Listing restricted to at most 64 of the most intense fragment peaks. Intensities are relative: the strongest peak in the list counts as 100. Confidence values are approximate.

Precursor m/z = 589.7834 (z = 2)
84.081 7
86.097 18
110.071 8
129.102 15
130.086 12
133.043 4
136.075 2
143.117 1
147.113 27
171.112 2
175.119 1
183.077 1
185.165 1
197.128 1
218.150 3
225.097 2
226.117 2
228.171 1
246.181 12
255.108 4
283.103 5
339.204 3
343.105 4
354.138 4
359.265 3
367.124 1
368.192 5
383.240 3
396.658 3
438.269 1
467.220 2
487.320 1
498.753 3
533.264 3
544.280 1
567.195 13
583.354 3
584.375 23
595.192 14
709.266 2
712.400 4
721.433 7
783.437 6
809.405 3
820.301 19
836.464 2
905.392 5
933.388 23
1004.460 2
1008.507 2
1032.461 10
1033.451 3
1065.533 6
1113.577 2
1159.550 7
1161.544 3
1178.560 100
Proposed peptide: [-17.0265]-QAC[+57.0215]DHPQLVK 99%
Formula: C50H79N15O16S; Theoretical neutral mass: 1177.5550 Da; Share of listed intensity explained: 80%; Backbone bonds with an ion: 8 of 9; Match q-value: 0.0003; Observed mass: 1177.552 Da; Stretches of unproven order: Q1-A2
Peak identities:
1178.56: precursor
147.11: y1
933.39: b8
584.38: y5
820.30: b7
86.10: Imm-L/I
129.10: y1-H2O
595.19: b5
567.20: a5
246.18: y2
130.09: y1-NH3
1032.46: b9
110.07: Imm-H
721.43: y6
84.08: Imm-K-NH3
905.39: a8
133.04: Imm-C(cam)
343.11: b3
359.27: y3
498.75: y8²⁺
339.20: internal PQL
1004.46: a9
836.46: y7
226.12: internal PQ
438.27: internal PQLV
487.32: y4
183.08: b2
228.17: y2-H2O

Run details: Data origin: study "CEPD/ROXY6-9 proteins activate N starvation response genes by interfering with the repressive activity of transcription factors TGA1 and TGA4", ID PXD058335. Taxonomy: Arabidopsis thaliana. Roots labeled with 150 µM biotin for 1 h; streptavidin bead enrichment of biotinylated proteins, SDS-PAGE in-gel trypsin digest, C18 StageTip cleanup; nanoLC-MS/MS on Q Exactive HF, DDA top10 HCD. Sample details: strain: Col-0; material: root; treatment: biotin 150 µM, 1 h; extract: streptavidin pull-down of biotinylated proteins. The peptides come from proteins digested with trypsin. The instrument in this experiment was Q Exactive HF. Where isotope peaks gave a fragment's charge, it was converted to its singly charged m/z.